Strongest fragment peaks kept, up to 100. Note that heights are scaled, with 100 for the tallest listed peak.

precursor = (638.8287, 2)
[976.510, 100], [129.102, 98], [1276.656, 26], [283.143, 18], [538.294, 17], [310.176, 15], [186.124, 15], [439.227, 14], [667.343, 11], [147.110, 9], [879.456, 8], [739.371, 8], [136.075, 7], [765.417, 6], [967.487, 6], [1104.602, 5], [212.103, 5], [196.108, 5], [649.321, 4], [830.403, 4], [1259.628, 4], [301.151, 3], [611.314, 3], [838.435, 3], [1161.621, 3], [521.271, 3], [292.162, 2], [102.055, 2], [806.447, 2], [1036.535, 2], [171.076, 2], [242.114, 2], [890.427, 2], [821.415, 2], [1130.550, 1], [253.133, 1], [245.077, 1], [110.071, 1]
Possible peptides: {"DGKPNVQVEYK": "firm"}
Modified residues: none
Monoisotopic mass: 1275.6459 Da
Precursor error: -2.4 ppm
Intensity explained: 91%
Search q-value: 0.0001
Residues whose order the peaks leave open: none
Ion assignments: 102.055 [immonium E], 129.102 [y1-H2O], 136.075 [immonium Y], 186.124 [int(GK)], 212.103 [int(PN)], 283.143 [b3-H2O], 301.151 [b3], 310.176 [y2], 439.227 [int(PNVQ)], 538.294 [y4], 611.314 [b6], 649.321 [y5-NH3], 667.343 [int(PNVQVE)], 739.371 [b7], 765.417 [y6], 821.415 [b8-NH3], 838.435 [b8], 879.456 [y7], 967.487 [b9], 976.510 [y8], 1104.602 [y9], 1130.550 [b10], 1161.621 [y10], 1276.656 [precursor]

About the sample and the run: Proteolytic enzyme: trypsin.